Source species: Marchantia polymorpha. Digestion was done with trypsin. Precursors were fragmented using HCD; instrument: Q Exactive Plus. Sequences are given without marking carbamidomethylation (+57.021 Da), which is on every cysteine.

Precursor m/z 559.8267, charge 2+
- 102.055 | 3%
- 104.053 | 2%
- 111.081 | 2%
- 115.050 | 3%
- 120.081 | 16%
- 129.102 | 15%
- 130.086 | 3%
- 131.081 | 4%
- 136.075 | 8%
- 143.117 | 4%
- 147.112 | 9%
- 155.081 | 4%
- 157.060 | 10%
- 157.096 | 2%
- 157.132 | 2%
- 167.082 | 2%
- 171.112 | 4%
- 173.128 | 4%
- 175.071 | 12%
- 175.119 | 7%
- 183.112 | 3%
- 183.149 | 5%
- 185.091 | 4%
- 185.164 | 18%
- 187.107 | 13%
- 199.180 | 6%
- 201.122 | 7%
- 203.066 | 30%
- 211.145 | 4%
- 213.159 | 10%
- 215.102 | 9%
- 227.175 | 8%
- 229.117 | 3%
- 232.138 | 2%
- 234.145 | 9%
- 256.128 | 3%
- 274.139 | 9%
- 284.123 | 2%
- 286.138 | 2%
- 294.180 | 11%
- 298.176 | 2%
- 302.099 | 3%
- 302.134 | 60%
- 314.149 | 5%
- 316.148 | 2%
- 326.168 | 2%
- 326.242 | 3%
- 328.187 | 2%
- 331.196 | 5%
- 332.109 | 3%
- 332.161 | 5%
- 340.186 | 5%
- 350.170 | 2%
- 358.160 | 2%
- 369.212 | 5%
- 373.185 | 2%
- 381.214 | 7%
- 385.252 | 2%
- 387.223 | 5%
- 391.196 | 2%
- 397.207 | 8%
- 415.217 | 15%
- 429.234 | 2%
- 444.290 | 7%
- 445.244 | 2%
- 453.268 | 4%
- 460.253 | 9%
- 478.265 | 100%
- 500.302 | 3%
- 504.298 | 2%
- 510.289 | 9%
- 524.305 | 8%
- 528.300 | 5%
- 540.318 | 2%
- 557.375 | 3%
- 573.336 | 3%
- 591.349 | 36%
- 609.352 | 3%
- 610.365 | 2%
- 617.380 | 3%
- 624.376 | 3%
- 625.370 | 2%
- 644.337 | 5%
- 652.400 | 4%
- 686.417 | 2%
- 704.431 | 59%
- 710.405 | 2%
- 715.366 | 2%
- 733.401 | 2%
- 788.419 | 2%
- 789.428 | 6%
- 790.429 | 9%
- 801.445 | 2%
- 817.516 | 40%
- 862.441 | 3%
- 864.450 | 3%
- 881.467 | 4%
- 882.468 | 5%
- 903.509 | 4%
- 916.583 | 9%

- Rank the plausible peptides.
  1) SDVILLPSFK	confident, 99%

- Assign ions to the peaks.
  147.112 = y1, 294.180 = y2, 381.214 = y3, 478.265 = y4, 591.349 = y5, 704.431 = y6, 817.516 = y7, 916.583 = y8, 203.066 = b2, 302.134 = b3, 415.217 = b4, 528.300 = b5, 129.102 = y1-H2O, 130.086 = y1-NH3, 460.253 = y4-H2O, 573.336 = y5-H2O, 686.417 = y6-H2O, 284.123 = b3-H2O, 397.207 = b4-H2O, 510.289 = b5-H2O, 175.071 = a2, 274.139 = a3, 387.223 = a4, 157.096 = internal-PS-CO, 167.082 = internal-PS-H2O, 183.149 = internal-LP-CO, 185.091 = internal-PS, 185.164 = internal-VI-CO, 187.107 = internal-DV-CO, 199.180 = internal-IL-CO, 211.145 = internal-LP, 213.159 = internal-VI, 215.102 = internal-DV, 227.175 = internal-IL, 298.176 = internal-LPS, 314.149 = internal-PSF-H2O, 326.242 = internal-VIL, 328.187 = internal-DVI, 332.161 = internal-PSF, 445.244 = internal-LPSF, 120.081 = imm. F

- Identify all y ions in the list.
  y1, y2, y3, y4, y5, y6, y7 and y8.